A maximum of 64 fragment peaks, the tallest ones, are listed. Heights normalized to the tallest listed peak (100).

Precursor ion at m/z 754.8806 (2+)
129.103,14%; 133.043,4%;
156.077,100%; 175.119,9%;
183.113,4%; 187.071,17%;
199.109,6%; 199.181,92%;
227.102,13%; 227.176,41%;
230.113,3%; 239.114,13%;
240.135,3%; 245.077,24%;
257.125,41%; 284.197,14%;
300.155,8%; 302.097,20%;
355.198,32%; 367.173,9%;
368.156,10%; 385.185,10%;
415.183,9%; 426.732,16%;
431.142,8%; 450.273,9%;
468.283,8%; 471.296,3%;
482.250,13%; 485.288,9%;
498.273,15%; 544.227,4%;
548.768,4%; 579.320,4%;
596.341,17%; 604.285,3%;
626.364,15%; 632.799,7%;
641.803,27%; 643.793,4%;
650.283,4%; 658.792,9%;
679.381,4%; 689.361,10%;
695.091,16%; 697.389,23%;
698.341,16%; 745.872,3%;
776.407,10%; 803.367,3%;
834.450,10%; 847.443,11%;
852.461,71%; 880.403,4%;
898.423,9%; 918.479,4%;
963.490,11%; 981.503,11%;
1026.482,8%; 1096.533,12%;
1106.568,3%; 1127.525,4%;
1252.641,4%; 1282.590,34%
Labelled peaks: y1 = 156.08, y2 = 257.13, y3 = 385.19, y4 = 498.27, y5 = 626.36, y7 = 852.46, y7 2+ = 426.73, y8 = 981.50, y9 = 1096.53, y9 2+ = 548.77, y11 = 1282.59, y11 2+ = 641.80, y12 2+ = 698.34, b2 = 227.18, b3 = 284.20, b11 = 1252.64, y2-H2O = 239.11, y3-H2O = 367.17, y3-NH3 = 368.16, y7-H2O = 834.45, y8-H2O = 963.49, y8-H2O 2+ = 482.25, y10-H2O 2+ = 604.29, y11-H2O 2+ = 632.80, b10-H2O = 1106.57, a2 = 199.18, precursor-H2O 2+ = 745.87, internal-GE = 187.07, internal-EP-CO = 199.11, internal-EP = 227.10, internal-QT = 230.11, internal-ED = 245.08, internal-LGE = 300.16, internal-GED = 302.10, internal-PEK = 355.20, internal-LGED = 415.18, internal-GEDE = 431.14, internal-PEKL = 468.28, internal-KLQT = 471.30, internal-PEKLQ = 596.34, internal-PEKLQT = 697.39
Interpretation: LLGEDEPEKLQTH [99%]
PTMs: none | Molecular formula: C65H105N17O24 | Calculated monoisotopic mass: 1507.7518 Da | Explained intensity: 83% | Bond coverage: 11 of 12 | Peptide ends: one end was not made by the enzyme | Order not fixed by the main ion series: P7-E8

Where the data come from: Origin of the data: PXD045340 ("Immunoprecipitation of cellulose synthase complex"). Sample from Arabidopsis thaliana. Proteins were subjected to digestion with trypsin. For these measurements the instrument was Q Exactive and fragmentation was done by HCD.